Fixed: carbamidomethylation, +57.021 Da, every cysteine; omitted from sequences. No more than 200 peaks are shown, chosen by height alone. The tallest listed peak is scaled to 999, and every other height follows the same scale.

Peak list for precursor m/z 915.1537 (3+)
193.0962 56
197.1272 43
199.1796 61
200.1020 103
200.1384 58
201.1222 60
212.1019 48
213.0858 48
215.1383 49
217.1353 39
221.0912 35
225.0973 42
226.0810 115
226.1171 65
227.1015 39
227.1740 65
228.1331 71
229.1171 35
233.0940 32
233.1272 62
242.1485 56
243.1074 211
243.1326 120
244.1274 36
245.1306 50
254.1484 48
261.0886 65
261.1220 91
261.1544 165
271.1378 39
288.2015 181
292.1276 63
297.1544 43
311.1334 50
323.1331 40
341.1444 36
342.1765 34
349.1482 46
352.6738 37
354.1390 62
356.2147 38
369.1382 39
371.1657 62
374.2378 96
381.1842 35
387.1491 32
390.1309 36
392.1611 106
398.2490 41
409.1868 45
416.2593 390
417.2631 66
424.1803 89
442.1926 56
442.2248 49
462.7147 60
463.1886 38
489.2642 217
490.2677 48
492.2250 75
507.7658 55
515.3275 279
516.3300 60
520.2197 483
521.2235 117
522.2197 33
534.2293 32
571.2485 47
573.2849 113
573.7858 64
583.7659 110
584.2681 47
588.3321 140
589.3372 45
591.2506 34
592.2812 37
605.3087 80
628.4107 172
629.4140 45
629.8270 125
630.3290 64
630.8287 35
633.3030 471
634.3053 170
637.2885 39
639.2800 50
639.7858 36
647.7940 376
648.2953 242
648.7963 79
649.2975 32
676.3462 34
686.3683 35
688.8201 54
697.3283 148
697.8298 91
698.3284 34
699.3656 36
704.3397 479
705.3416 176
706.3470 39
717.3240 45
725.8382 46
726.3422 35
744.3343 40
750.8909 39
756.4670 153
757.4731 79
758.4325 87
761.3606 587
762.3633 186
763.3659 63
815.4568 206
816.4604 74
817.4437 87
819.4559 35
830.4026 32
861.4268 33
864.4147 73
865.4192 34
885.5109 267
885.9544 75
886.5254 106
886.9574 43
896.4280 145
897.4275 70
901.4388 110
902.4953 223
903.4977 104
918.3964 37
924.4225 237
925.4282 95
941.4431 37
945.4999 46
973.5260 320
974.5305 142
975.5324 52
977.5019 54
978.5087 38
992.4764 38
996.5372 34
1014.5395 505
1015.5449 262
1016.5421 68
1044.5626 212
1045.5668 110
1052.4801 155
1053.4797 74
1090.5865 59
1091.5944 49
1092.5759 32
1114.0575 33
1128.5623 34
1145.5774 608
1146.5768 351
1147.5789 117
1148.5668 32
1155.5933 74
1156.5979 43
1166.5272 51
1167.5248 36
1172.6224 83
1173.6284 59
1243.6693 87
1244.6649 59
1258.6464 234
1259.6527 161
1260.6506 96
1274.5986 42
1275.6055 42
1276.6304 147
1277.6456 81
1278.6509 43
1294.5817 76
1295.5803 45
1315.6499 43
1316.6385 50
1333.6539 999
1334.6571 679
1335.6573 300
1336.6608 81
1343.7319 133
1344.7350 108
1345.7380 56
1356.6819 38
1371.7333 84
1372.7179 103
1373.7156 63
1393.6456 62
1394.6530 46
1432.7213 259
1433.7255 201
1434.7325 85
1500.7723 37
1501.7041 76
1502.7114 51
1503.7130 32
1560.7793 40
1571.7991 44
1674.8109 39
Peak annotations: 261.1544 is y2 +NK, 374.2378 is y3 +L, 489.2642 is y4 +D, 588.3321 is y5 +V, 758.4325 is y7 +GI, 815.4568 is y8 +G, 902.4953 is y9 +S, 973.5260 is y10 +A, 1044.5626 is y11 +A, 1172.6224 is y12 +Q, 699.3656 is b6, 830.4026 is b7 +M, 901.4388 is b8 +A, 507.7658 is b9++ +L, 573.2849 is b10++ +M, 1258.6464 is b11 +L, 629.8270 is b11++, 1371.7333 is b12 +L, 686.3683 is b12++, 1500.7723 is b13 +E, 750.8909 is b13++, 1571.7991 is b14 +A, 885.9544 is b16++ +QA, 244.1274 is y2-NH3, 1155.5933 is y12-NH3, 1128.5623 is y22-H2O++, 1343.7319 is a12, 228.1331 is GGI internal, 271.1378 is AQA internal, 342.1765 is AQAA internal, 356.2147 is LLE internal, 442.2248 is LEAQ internal, 490.2677 is y4 M+1, 573.7858 is b10++ M+1, 589.3372 is y5 M+1, 630.3290 is b11++ M+1, 630.8287 is b11++ M+2, 816.4604 is y8 M+1, 903.4977 is y9 M+1, 974.5305 is y10 M+1, 975.5324 is y10 M+2, 1045.5668 is y11 M+1, 1156.5979 is y12-NH3 M+1, 1173.6284 is y12 M+1, 1259.6527 is b11 M+1, 1260.6506 is b11 M+2, 1344.7350 is a12 M+1, 1345.7380 is a12 M+2
Best hit: KLIDNDMALMLLEAQAASGGIVDLNK (very high, 99%)
Elemental formula: C118H203N31O39S2 | Precursor error: +3.5 ppm | Intensity explained: 21% | Backbone bonds with an ion: 18 of 25 | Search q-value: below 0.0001 | From protein: Envoplakin-like (LOC115575925, A0A671U1Y1) | Position in protein: 1869-1894 | Species: Sparus aurata | Neutral mass: 2742.439 Da | Order taken from the database: K1-D6, G20-I21, N25-K26

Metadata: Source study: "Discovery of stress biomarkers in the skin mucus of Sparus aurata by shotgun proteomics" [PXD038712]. Organism of origin: Sparus aurata. Enzymatic digestion was performed using trypsin. The experiment used Q Exactive as its mass spectrometer.